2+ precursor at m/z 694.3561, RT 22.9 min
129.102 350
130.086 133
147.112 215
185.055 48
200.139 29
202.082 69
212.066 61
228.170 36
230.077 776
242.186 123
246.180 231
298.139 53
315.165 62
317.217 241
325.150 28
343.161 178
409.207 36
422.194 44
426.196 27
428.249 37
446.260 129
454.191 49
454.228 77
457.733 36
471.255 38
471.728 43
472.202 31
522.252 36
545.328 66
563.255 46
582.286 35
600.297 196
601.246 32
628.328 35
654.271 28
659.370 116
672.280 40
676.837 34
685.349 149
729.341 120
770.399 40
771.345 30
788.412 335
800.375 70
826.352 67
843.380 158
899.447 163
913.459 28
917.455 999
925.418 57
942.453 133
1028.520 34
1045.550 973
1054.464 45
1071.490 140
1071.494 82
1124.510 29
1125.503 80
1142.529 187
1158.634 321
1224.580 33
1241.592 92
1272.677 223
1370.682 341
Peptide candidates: {"DNLKEENVEAVK": "high, 99%"}
Chemical formula: C58H98N16O23 | Mass error: -1.0 ppm | Cleavages seen: 11 of 11 | Protein match: Formate--tetrahydrofolate ligase (fhs, Q99TD2) | Residues: 343-354 | Measured neutral mass: 1386.698 Da
Assigned peaks:
- y1-18, 129.102
- y1-17, 130.086
- y1, 147.112
- a2, 202.082
- b2-18, 212.066
- y2-18, 228.170
- b2, 230.077
- int. LK, 242.186
- y2, 246.180
- a3, 315.165
- y3, 317.217
- b3-18, 325.150
- b3, 343.161
- b7^2, 422.194
- y4-18, 428.249
- y4, 446.260
- b4-17, 454.228
- b4, 471.255
- b8^2, 471.728
- int. EENV, 472.202
- y5, 545.328
- b10-17^2, 563.255
- b5-18, 582.286
- b5, 600.297
- y11-17^2, 628.328
- y6, 659.370
- p-18^2, 685.349
- b6, 729.341
- y7-18, 770.399
- y7, 788.412
- b7-17, 826.352
- b7, 843.380
- y8-18, 899.447
- y8, 917.455
- b8-17, 925.418
- b8, 942.453
- y9-17, 1028.520
- y9, 1045.550
- b9-17, 1054.464
- b9, 1071.494
- b10-18, 1124.510
- b10-17, 1125.503
- b10, 1142.529
- y10, 1158.634
- b11-17, 1224.580
- b11, 1241.592
- y11, 1272.677

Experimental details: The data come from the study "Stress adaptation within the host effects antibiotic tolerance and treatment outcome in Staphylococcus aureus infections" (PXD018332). Taxonomy: Staphylococcus aureus. Recorded for this sample: extract: insoluble protein fraction, trypsin digest. Protein cleavage by trypsin. Analysis was carried out on Q Exactive.